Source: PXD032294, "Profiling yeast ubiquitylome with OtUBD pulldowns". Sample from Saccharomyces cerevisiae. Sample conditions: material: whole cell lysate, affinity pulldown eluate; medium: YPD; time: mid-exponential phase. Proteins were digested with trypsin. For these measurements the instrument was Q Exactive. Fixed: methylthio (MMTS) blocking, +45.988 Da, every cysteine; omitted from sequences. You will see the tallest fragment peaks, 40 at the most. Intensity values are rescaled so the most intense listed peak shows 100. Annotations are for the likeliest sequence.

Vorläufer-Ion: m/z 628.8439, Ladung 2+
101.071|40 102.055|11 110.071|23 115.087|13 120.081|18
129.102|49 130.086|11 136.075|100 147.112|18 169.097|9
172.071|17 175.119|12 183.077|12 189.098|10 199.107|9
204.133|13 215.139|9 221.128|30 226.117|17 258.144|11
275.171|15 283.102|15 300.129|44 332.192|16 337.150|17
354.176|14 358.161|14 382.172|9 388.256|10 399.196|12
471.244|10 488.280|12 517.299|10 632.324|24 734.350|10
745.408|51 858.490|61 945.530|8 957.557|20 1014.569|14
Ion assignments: y1 (147.112), y2 (275.171), y3 (388.256), y4 (517.299), y5 (632.324), y6 (745.408), y7 (858.490), y8 (957.557), b2 (172.071), b3 (300.129), b4 (399.196), y1-H2O (129.102), y1-NH3 (130.086), y2-NH3 (258.144), b3-NH3 (283.102), b4-NH3 (382.172), IDE internal (358.161), IIDE internal (471.244), imm(Q) (101.071), imm(E) (102.055)
Candidates:
- GNQVIIDELQK: near certain, 99%
Formula: C54H93N15O19 | Error: -3.2 ppm | Explained intensity: 55% | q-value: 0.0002 | Neutral mass: 1255.673 Da | Order taken from the database: G1-N2